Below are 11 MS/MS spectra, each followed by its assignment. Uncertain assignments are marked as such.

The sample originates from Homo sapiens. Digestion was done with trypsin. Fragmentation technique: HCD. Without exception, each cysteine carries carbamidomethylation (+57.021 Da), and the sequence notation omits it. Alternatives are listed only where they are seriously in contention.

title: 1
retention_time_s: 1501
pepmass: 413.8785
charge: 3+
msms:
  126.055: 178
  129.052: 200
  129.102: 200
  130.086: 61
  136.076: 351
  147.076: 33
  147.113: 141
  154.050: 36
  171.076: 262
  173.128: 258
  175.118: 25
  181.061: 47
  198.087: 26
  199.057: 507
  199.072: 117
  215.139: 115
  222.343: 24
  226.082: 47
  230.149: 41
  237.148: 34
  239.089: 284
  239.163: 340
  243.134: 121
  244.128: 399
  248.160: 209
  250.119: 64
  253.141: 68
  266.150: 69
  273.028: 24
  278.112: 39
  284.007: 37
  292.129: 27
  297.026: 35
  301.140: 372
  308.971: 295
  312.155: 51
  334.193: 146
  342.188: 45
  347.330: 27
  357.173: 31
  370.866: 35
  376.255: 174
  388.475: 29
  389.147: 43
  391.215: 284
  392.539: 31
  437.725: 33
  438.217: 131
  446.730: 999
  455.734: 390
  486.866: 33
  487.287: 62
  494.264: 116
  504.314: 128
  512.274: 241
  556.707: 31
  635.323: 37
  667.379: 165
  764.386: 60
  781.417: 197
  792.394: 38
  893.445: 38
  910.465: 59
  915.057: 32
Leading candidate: ESLENYQKTK
Estimated probability: 99%
Molecular formula: C53H86N14O20 | Theoretical neutral mass: 1238.6143 Da | Bond coverage: 9 of 9
Peak assignments: 129.102 y1-H2O, 130.086 y1-NH3, 136.076 immonium Y, 147.113 y1, 199.072 b2-H2O, 215.139 internal LE-CO, 230.149 y2-H2O, 243.134 internal LE, 248.160 y2, 250.119 internal NY-CO, 278.112 internal NY, 292.129 internal YQ, 312.155 b3-H2O, 334.193 y5++, 370.866 y9+++, 376.255 y3, 391.215 y6++, 446.730 y7-H2O++, 455.734 y7++, 487.287 y4-NH3, 504.314 y4, 512.274 y8++, 667.379 y5, 764.386 y6-NH3, 781.417 y6, 893.445 y7-NH3, 910.465 y7

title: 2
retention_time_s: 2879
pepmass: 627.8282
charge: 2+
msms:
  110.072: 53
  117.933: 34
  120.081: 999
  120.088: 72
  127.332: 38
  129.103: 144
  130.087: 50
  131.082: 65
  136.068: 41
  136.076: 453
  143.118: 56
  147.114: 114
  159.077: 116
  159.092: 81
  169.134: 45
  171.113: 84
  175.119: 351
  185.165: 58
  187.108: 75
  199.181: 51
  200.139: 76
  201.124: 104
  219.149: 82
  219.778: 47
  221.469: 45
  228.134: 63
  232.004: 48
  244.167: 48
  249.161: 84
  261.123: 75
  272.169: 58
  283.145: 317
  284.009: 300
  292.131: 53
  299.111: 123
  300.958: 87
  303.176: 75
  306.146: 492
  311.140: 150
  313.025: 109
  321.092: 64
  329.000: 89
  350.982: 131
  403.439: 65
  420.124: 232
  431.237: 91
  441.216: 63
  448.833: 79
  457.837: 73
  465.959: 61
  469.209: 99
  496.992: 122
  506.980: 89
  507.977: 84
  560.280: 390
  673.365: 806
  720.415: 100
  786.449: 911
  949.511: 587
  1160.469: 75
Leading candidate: SAFYILEQQR
Estimated probability: 99%
Molecular formula: C57H87N15O17 | Theoretical neutral mass: 1253.6404 Da | Bond coverage: 8 of 9
Peak assignments: 120.081 immonium F, 131.082 a2, 136.076 immonium Y, 159.077 b2, 175.119 y1, 283.145 internal FY-CO, 303.176 y2, 306.146 b3, 311.140 internal FY, 431.237 y3, 441.216 a4, 469.209 b4, 560.280 y4, 673.365 y5, 786.449 y6, 949.511 y7

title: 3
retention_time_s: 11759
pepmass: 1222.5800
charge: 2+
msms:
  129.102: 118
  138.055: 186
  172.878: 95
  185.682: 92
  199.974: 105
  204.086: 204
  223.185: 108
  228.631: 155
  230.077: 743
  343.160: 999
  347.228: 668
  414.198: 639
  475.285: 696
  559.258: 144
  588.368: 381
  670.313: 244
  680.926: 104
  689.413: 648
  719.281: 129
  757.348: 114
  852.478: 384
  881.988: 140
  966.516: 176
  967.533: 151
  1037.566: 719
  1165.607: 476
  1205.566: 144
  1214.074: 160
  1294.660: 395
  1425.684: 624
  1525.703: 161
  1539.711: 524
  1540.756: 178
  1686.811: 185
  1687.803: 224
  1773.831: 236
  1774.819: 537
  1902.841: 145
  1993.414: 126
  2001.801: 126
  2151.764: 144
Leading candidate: DNLAQQSFNMEQANYTIQSLK at M+1
Estimated probability: 70%
Next best: DNLAQQSFN[Deamidated]MEQANYTIQSLK, 20%
Peak assignments under the best match: 129.102 y1-H2O, 230.077 b2, 343.160 b3, 347.228 y3, 414.198 b4, 475.285 y4, 588.368 y5, 670.313 b6, 689.413 y6, 757.348 b7, 852.478 y7, 966.516 y8, 1037.566 y9, 1165.607 y10, 1294.660 y11, 1425.684 y12, 1686.811 y14, 1687.803 y14 isotope, 1773.831 y15, 1774.819 y15 isotope

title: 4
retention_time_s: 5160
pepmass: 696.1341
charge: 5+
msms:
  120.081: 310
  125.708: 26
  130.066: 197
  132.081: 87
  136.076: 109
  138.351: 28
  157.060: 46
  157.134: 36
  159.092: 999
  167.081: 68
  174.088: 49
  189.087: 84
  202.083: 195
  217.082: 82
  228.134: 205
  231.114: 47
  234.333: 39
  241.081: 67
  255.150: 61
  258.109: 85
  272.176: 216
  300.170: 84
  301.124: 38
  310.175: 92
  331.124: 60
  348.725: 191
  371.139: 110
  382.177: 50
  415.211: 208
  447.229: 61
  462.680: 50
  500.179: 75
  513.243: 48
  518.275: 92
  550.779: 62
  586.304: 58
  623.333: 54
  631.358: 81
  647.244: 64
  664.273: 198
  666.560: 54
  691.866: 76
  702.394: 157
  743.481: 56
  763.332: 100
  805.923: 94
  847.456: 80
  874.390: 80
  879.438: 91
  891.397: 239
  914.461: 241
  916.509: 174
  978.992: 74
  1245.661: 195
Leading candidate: QMQEFVQWLNSEEAM[Oxidation]NLHPVEFAALAHYK
Estimated probability: 90%
Molecular formula: C157H230N40O46S2 | Theoretical neutral mass: 3475.6329 Da | Bond coverage: 13 of 28
Peak assignments: 120.081 immonium F, 136.076 immonium Y, 159.092 immonium W, 174.088 internal NS-CO, 189.087 internal SE-CO, 202.083 internal NS, 217.082 internal SE, 228.134 internal VQ, 258.109 internal QE, 272.176 internal WL-CO, 300.170 internal WL, 310.175 y2, 331.124 internal NSE, 371.139 b3-NH3, 447.229 y3, 500.179 b4-NH3, 518.275 y4, 586.304 y15+++, 623.333 y11++, 631.358 y5, 647.244 b5-NH3, 664.273 b5, 691.866 y12++, 702.394 y6, 763.332 b6, 874.390 b7-NH3, 891.397 b7, 914.461 y16++, 978.992 y17++, 1245.661 y11

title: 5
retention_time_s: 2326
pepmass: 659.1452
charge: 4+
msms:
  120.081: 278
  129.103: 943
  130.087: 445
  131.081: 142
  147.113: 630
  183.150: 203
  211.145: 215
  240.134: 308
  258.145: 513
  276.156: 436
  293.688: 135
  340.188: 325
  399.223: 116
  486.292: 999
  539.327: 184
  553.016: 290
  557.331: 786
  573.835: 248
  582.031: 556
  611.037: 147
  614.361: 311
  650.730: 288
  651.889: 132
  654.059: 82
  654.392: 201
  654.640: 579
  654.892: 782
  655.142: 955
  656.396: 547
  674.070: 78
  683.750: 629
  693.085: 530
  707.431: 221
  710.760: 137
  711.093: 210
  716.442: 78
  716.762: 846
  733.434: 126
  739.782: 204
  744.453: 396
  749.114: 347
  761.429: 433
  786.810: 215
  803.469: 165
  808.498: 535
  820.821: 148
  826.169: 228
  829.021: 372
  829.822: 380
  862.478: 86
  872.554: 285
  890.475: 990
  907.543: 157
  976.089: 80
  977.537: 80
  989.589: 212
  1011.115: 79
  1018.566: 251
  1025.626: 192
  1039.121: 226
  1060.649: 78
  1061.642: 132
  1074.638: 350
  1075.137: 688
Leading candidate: SASRIVFEKKLRIKSSFVAPLEK
Estimated probability: 99%
Molecular formula: C121H205N33O32 | Theoretical neutral mass: 2632.5428 Da | Bond coverage: 14 of 22
Peak assignments: 120.081 immonium F, 129.103 y1-H2O, 130.087 y1-NH3, 131.081 a2, 147.113 y1, 183.150 internal PL-CO, 211.145 internal PL, 258.145 y2-H2O, 276.156 y2, 340.188 internal PLE, 486.292 y4, 539.327 y14+++, 553.016 b14+++, 557.331 y5, 573.835 b10++, 582.031 b15+++, 611.037 b16+++, 614.361 b6, 654.640 precursor-H2O++++, 654.892 precursor-NH3++++, 655.142 precursor-NH3++++ isotope, 656.396 y6, 674.070 y17+++, 693.085 b18+++, 716.762 b19+++, 733.434 a7, 744.453 y13++, 749.114 b20+++, 761.429 b7, 786.810 b21+++, 803.469 y7, 808.498 y14++, 829.021 b14++, 829.822 b22+++, 862.478 a8, 872.554 y15++, 890.475 b8, 907.543 b16-NH3++, 977.537 y9, 989.589 b17++, 1018.566 b9, 1039.121 b18++, 1074.638 b19++, 1075.137 b19++ isotope

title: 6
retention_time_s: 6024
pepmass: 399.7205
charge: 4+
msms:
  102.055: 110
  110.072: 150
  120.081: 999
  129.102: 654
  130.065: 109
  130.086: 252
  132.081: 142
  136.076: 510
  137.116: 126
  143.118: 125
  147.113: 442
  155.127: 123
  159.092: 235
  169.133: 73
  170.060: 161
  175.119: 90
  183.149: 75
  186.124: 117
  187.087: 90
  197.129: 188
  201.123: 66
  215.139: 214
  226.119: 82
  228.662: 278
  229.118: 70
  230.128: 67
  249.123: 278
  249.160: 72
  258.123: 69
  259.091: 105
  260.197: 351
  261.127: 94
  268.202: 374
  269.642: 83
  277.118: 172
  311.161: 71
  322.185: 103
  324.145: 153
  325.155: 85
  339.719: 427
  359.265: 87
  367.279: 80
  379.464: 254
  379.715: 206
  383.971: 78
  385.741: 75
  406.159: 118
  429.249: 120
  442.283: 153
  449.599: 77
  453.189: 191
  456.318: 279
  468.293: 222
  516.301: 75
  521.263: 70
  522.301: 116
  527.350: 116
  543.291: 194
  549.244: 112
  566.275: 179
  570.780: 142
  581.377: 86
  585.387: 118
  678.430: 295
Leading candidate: WHELM[Oxidation]LDKAPVLK
Estimated probability: 99%
Molecular formula: C74H118N18O19S | Theoretical neutral mass: 1594.8541 Da | Bond coverage: 10 of 12
Peak assignments: 102.055 immonium E, 110.072 immonium H, 129.102 y1-H2O, 130.086 y1-NH3, 147.113 y1, 159.092 immonium W, 228.662 y4++, 260.197 y2, 324.145 b2, 359.265 y3, 385.741 y7++, 442.283 y8++, 453.189 b3, 456.318 y4, 527.350 y5, 566.275 b4, 570.780 b9++

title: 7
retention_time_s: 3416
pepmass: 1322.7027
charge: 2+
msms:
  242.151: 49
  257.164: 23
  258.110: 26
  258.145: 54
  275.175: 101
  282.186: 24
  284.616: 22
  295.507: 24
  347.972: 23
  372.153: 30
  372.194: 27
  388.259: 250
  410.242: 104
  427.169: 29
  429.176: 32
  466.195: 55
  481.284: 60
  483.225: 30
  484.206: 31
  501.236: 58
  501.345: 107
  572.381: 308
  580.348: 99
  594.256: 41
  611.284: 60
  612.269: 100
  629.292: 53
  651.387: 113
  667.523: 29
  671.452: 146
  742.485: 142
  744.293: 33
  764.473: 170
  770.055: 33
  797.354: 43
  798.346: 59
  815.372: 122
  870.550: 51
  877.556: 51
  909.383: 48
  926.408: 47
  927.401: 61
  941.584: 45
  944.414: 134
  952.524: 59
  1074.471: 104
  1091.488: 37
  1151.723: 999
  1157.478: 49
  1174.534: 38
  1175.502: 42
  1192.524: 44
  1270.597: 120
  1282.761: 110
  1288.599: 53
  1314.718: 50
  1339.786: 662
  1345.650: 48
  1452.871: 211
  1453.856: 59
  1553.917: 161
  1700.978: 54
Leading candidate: SLGNEQWEFTLGMPLAQAVAILQK
Estimated probability: 99%
Molecular formula: C120H190N30O35S | Theoretical neutral mass: 2643.3731 Da | Bond coverage: 19 of 23
Peak assignments: 242.151 internal LQ, 257.164 y2-H2O, 258.110 internal EQ, 258.145 b3, 275.175 y2, 282.186 internal PLA, 372.153 internal NEQ, 372.194 b4, 388.259 y3, 410.242 internal PLAQ, 429.176 internal GNEQ, 483.225 b5-H2O, 484.206 b5-NH3, 501.236 b5, 501.345 y4, 572.381 y5, 580.348 internal PLAQAV, 611.284 b6-H2O, 612.269 b6-NH3, 629.292 b6, 671.452 y6, 742.485 y7, 797.354 b7-H2O, 798.346 b7-NH3, 815.372 b7, 870.550 y8, 926.408 b8-H2O, 927.401 b8-NH3, 941.584 y9, 944.414 b8, 1074.471 b9-NH3, 1091.488 b9, 1151.723 y11, 1174.534 b10-H2O, 1175.502 b10-NH3, 1192.524 b10, 1282.761 y12, 1288.599 b11-NH3, 1339.786 y13, 1452.871 y14, 1553.917 y15, 1700.978 y16

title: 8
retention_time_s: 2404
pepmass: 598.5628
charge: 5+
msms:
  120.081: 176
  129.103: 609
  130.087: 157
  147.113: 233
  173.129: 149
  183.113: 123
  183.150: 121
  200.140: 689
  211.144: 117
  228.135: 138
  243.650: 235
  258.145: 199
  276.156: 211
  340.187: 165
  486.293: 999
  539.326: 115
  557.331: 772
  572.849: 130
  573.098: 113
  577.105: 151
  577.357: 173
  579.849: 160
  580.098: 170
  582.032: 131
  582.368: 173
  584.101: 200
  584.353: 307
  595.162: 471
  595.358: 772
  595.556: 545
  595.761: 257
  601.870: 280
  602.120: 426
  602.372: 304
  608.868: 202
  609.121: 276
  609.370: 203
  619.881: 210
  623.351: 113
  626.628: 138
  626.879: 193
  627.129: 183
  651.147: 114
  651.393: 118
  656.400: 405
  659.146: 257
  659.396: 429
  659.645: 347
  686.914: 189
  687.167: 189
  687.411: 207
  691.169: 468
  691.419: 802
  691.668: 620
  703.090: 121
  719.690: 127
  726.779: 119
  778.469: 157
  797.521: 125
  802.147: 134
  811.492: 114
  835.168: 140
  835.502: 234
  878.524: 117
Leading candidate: NLKSASRIVFEKKLRIKSSFVAPLEK
Estimated probability: 90%
Molecular formula: C137H234N38O36 | Theoretical neutral mass: 2987.7648 Da | Bond coverage: 8 of 25
Peak assignments: 120.081 immonium F, 129.103 y1-H2O, 130.087 y1-NH3, 147.113 y1, 200.140 a2, 228.135 b2, 243.650 y4++, 258.145 y2-H2O, 276.156 y2, 340.187 internal PLE, 486.293 y4, 557.331 y5, 582.032 y15+++, 582.368 y15+++ isotope, 595.162 precursor-NH3^5, 595.358 precursor-NH3^5 isotope, 595.556 precursor-NH3^5 2nd isotope, 595.761 precursor-NH3^5 3rd isotope, 623.351 b11++, 656.400 y6, 778.469 b20+++, 811.492 b21+++, 835.168 b22+++, 835.502 b22+++ isotope, 878.524 y23+++

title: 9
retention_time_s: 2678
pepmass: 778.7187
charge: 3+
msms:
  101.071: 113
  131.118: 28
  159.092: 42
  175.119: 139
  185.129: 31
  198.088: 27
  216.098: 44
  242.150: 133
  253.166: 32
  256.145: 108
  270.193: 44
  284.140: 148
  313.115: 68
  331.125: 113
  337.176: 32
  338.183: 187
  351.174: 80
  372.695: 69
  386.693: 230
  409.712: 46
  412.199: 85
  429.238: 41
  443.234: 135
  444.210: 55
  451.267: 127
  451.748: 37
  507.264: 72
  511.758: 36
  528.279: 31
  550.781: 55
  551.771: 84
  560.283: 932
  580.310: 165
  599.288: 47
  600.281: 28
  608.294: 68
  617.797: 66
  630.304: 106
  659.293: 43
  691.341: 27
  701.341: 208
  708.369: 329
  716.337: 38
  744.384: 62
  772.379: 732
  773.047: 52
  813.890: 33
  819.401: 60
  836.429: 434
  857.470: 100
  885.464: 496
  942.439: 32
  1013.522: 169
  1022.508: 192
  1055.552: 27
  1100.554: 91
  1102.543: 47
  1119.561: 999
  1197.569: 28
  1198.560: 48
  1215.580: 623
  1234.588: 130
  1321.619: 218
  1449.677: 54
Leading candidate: [Carbamyl]-IREGMAALQSDPWQQELYR
Estimated probability: 99%
Molecular formula: C101H156N30O32S | Theoretical neutral mass: 2333.1223 Da | Bond coverage: 14 of 18
Peak assignments: 101.071 immonium Q, 159.092 immonium W, 175.119 y1, 185.129 internal AL, 198.088 internal QS-H2O, 216.098 internal QS, 242.150 internal LQ, 256.145 internal PW-CO, 284.140 internal PW, 313.115 internal QSD-H2O, 331.125 internal QSD, 338.183 y2, 351.174 b6++, 386.693 b7++, 409.712 y6-H2O++, 412.199 internal PWQ, 443.234 b8++, 444.210 internal LQSD, 451.267 y3, 507.264 b9++, 511.758 y7++, 550.781 b10++, 551.771 y8-NH3++, 560.283 y8++, 580.310 y4, 599.288 b11-H2O++, 608.294 b11++, 617.797 y9++, 630.304 b5, 691.341 y5-NH3, 701.341 b6, 708.369 y5, 716.337 y11-H2O++, 744.384 a7, 772.379 b7, 773.047 precursor-NH3+++, 813.890 b14++, 819.401 y6-NH3, 836.429 y6, 857.470 a8, 885.464 b8, 942.439 b16++, 1013.522 b9, 1022.508 y7, 1100.554 b10, 1102.543 y8-NH3, 1119.561 y8, 1197.569 b11-H2O, 1198.560 b11-NH3, 1215.580 b11, 1234.588 y9, 1321.619 y10, 1449.677 y11

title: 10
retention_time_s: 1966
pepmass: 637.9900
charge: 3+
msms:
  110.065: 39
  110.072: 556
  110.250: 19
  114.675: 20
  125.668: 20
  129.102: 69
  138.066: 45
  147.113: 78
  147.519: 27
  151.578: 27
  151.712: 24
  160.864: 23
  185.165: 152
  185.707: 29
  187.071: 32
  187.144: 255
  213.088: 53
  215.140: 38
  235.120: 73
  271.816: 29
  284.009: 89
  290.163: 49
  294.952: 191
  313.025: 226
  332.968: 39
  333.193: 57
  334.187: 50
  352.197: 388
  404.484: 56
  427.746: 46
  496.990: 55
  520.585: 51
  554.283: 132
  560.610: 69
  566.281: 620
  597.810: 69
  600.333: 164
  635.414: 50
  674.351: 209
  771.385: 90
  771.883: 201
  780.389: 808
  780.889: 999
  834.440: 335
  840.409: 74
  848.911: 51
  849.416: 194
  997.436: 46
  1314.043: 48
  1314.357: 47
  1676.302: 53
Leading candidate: TLHPDLGTDKDKEQWK at M+1
Estimated probability: 90%
Molecular formula: C84H131N23O28 | Theoretical neutral mass: 1909.9534 Da | Bond coverage: 5 of 15
Peak assignments: 110.072 immonium H, 129.102 y1-H2O, 147.113 y1, 187.144 a2, 213.088 internal PD, 215.140 b2, 235.120 internal HP, 333.193 y2, 334.187 b3-H2O, 352.197 b3, 566.281 y14+++, 674.351 y11++, 771.385 y13-H2O++, 771.883 y13-NH3++, 780.389 y13++, 780.889 b14-H2O++, 840.409 y14-NH3++, 848.911 y14++, 849.416 y14++ isotope

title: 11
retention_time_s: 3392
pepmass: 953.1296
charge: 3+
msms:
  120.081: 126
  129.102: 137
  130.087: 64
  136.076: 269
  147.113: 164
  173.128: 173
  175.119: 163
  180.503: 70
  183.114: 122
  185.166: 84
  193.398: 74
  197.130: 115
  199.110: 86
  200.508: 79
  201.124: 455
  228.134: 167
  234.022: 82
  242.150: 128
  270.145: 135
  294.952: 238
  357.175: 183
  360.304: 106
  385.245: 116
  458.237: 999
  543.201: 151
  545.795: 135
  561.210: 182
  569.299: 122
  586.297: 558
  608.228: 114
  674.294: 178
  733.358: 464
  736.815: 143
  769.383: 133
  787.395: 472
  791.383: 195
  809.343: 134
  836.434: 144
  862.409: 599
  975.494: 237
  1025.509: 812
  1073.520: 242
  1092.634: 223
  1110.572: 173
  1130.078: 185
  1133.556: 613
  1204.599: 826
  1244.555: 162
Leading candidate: TVSLTAFSPEDYQNVAGTLEFQPGER at M+1
Estimated probability: 85%
Molecular formula: C126H190N32O44 | Theoretical neutral mass: 2855.3614 Da | Bond coverage: 9 of 25
Peak assignments: 120.081 immonium F, 136.076 immonium Y, 173.128 a2, 175.119 y1, 183.114 b2-H2O, 201.124 b2, 228.134 internal VAG, 270.145 b3-H2O, 458.237 y4, 586.297 y5, 733.358 y6, 862.409 y7, 975.494 y8, 1133.556 y10, 1204.599 y11